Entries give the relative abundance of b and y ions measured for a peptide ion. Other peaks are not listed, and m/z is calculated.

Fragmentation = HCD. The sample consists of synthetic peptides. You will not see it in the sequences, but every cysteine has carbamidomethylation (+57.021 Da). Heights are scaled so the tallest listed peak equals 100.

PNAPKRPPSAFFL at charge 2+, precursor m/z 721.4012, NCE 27
132.102/3 <y1>
212.103/64 <b2>
279.170/35 <y2>
283.140/80 <b3>
380.193/2 <b4>
426.239/2 <y3>
473.267/3 <b9++>
508.288/3 <b5>
508.785/12 <b10++>
580.335/14 <y10++>
582.320/58 <b11++>
615.853/26 <y11++>
655.854/100 <b12++>
664.389/30 <b6>
672.875/32 <y12++>
681.361/2 <y6>
761.442/2 <b7>
778.413/30 <y7>
934.515/10 <y8>
945.526/1 <b9>
1016.564/8 <b10>
1062.609/4 <y9>
1159.662/65 <y10>
1163.632/20 <b11>
1230.699/18 <y11>
1310.700/2 <b12>
1344.742/5 <y12>

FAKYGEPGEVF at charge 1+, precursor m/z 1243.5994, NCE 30
219.113/4 <b2>
265.155/4 <y2>
347.208/13 <b3>
510.271/35 <b4>
548.271/100 <y5>
567.293/11 <b5>
677.314/3 <y6>
696.335/89 <b6>
793.388/5 <b7>
850.409/5 <b8>
897.399/4 <y8>
979.452/26 <b9>
1025.494/15 <y9>
1078.520/24 <b10>
1096.531/3 <y10>

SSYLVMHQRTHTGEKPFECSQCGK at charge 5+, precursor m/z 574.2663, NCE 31
147.113/22 <y1>
175.071/79 <b2>
204.134/23 <y2>
338.135/9 <b3>
364.165/23 <y3>
370.147/12 <y6++>
492.223/8 <y4>
543.260/13 <b14+++>
556.729/42 <y9++>
579.255/23 <y5>
620.776/10 <y10++>
641.293/20 <y16+++>
681.328/14 <b6>
683.979/37 <y17+++>
713.808/9 <y12++>
729.665/77 <y18+++>
739.286/32 <y6>
764.332/15 <y13++>
773.346/100 <y19+++>
806.368/79 <y20+++>
844.063/21 <y21+++>
868.329/20 <y7>
1112.450/29 <y9>

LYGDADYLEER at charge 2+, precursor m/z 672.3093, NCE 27
175.119/2 <y1>
277.155/18 <b2>
304.162/5 <y2>
334.176/4 <b3>
433.204/5 <y3>
449.203/4 <b4>
505.725/1 <y8++>
520.240/1 <b5>
534.236/1 <y9++>
546.288/7 <y4>
615.767/12 <y10++>
635.267/2 <b6>
709.352/13 <y5>
798.330/1 <b7>
824.378/16 <y6>
895.416/18 <y7>
1010.443/10 <y8>
1067.464/100 <y9>
1230.527/15 <y10>

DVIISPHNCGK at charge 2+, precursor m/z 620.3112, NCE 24
147.113/2 <y1>
204.134/3 <y2>
215.103/50 <b2>
308.137/3 <y5++>
328.187/80 <b3>
356.663/6 <y6++>
364.165/3 <y3>
400.179/13 <y7++>
441.271/21 <b4>
456.721/27 <y8++>
478.208/6 <y4>
513.263/72 <y9++>
528.303/11 <b5>
562.798/6 <y10++>
615.267/11 <y5>
712.320/66 <y6>
762.414/3 <b7>
799.352/100 <y7>
876.457/1 <b8>
912.436/71 <y8>
1025.520/22 <y9>
1036.488/1 <b9>
1093.510/2 <b10>

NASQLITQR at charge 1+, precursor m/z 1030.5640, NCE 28
175.119/67 <y1>
303.178/10 <y2>
401.178/22 <b4>
514.262/100 <b5>
627.346/49 <b6>
630.393/14 <y5>
728.394/17 <b7>
845.484/10 <y7>
856.452/16 <b8>

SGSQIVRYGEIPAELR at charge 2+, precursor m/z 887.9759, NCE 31
175.119/34 <y1>
288.203/100 <y2>
360.151/12 <b4>
417.246/2 <y3>
473.235/10 <b5>
539.270/2 <b10++>
572.304/3 <b6>
585.336/24 <y5>
602.328/3 <y10++>
698.420/33 <y6>
728.405/12 <b7>
744.378/1 <b14++>
827.462/2 <y7>
884.484/25 <y8>
891.468/4 <b8>
1047.547/24 <y9>
1077.532/43 <b10>
1190.616/32 <b11>
1358.706/3 <b13>
1487.749/43 <b14>
1600.833/6 <b15>